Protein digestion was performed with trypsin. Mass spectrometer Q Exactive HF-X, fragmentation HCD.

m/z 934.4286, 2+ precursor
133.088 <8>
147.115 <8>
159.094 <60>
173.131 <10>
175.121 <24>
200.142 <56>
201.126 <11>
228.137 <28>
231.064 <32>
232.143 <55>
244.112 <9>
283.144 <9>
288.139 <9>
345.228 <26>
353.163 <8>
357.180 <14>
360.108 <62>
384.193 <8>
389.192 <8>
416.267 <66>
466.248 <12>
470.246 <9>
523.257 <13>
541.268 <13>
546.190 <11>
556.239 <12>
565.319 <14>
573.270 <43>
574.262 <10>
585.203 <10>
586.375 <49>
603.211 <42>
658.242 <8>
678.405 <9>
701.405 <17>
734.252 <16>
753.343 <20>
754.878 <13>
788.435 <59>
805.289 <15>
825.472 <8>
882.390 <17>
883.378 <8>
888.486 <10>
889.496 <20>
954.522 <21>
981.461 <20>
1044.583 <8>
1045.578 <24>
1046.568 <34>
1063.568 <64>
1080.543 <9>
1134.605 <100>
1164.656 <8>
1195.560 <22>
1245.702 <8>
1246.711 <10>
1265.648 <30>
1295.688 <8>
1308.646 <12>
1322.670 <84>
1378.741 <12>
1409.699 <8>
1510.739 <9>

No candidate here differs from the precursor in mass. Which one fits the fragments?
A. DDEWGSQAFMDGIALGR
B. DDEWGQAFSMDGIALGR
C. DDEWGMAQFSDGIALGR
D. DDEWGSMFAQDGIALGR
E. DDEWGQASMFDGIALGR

DDEWGMAQFSDGIALGR, labeled C. The number of matched b and y ions is 13 for A, 13 for B, 18 for C, 13 for D and 13 for E.

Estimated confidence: near certain, 99%
Interpreted peaks:
m/z 159.094: W immonium
m/z 175.121: y_1
m/z 231.064: b_2
m/z 232.143: y_2
m/z 244.112: internal WG
m/z 345.228: y_3
m/z 357.180: internal DGIA
m/z 360.108: b_3
m/z 416.267: y_4
m/z 546.190: b_4
m/z 585.203: b_5-18
m/z 586.375: y_6
m/z 603.211: b_5
m/z 701.405: y_7
m/z 734.252: b_6
m/z 754.878: y_14(2+)
m/z 788.435: y_8
m/z 805.289: b_7
m/z 1063.568: y_10
m/z 1134.605: y_11
m/z 1265.648: y_12
m/z 1322.670: y_13